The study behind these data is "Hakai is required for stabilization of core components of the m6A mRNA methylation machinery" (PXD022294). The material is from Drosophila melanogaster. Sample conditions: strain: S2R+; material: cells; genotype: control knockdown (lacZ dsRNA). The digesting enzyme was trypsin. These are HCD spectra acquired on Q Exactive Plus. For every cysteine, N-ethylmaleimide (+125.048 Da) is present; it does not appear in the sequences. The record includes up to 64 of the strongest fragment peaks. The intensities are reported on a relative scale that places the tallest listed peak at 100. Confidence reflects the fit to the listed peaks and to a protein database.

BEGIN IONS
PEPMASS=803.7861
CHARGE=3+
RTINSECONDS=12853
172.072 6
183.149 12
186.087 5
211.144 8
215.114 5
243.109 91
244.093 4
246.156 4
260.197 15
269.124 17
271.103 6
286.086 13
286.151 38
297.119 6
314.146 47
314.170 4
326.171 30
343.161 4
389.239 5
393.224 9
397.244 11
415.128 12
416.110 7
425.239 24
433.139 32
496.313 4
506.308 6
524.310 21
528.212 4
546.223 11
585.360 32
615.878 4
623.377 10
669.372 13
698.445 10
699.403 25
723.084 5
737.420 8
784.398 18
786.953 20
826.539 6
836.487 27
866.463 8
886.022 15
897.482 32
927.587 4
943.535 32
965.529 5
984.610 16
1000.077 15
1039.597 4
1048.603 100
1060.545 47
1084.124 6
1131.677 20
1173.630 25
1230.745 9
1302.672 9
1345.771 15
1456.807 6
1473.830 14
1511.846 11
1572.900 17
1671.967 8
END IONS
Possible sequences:
* AGNAPLDVVVQDVFGTKLPVELK (prob. 99%)
PTMs: none | Elemental formula: C110H181N27O33 | Calculated monoisotopic mass: 2408.3315 Da | Mass error: +2.1 ppm | Cleavages seen: 18 of 22 | Taxon: Drosophila melanogaster
Assignments: y2 (260.20); y3 (389.24); y5 (585.36); y6 (698.45); y7 (826.54); y8 (927.59); y9 (984.61); y10 (1131.68); y11 (1230.75); y11(2+) (615.88); y12 (1345.77); y13 (1473.83); y13(2+) (737.42); y14 (1572.90); y14(2+) (786.95); y15 (1671.97); y15(2+) (836.49); y16(2+) (886.02); y17(2+) (943.54); y18(2+) (1000.08); y19(2+) (1048.60); y20(2+) (1084.12); y20(3+) (723.08); b3 (243.11); b4 (314.15); y13-17 (1456.81); y19-18(2+) (1039.60); b4-17 (297.12); a3 (215.11); a4 (286.15); internal GN (172.07); internal PL-28 (183.15); internal NA (186.09); internal PL (211.14); internal QD (244.09); internal DVV (314.17); internal PLD (326.17); internal VQD (343.16); internal PLDV (425.24); internal PLDVV (524.31); internal PLDVVV (623.38)